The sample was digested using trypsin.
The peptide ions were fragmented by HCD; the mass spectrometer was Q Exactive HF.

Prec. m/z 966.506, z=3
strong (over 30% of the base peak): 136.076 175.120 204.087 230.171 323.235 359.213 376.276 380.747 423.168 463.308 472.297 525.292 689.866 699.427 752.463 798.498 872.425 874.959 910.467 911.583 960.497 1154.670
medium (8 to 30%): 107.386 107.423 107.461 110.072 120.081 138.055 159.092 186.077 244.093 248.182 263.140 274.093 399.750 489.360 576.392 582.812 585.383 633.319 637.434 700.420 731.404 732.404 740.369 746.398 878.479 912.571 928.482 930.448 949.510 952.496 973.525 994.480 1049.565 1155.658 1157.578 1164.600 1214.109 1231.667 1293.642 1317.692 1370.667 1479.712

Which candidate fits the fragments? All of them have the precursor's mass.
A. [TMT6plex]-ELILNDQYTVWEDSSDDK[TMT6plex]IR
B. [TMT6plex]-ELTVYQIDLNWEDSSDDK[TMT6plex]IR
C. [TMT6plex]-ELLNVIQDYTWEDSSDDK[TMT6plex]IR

Answer C: [TMT6plex]-ELLNVIQDYTWEDSSDDK[TMT6plex]IR. How many b and y ions match? 13 for A, 12 for B and 18 for C.

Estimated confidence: 0.99
Matched peaks: 175.120 (y1); 323.235 (y3^2); 380.747 (y4^2); 1049.565 (y7); 525.292 (y7^2); 1164.600 (y8); 582.812 (y8^2); 1293.642 (y9); 1479.712 (y10); 740.369 (y10^2); 872.425 (y12^2); 359.213 (b1); 472.297 (b2); 585.383 (b3); 699.427 (b4); 798.498 (b5); 911.583 (b6); 1154.670 (b8); 960.497 (precursor-H2O^3); 244.093 (internal QD); 136.076 (immonium Y); 159.092 (immonium W); 230.171 (tag ion)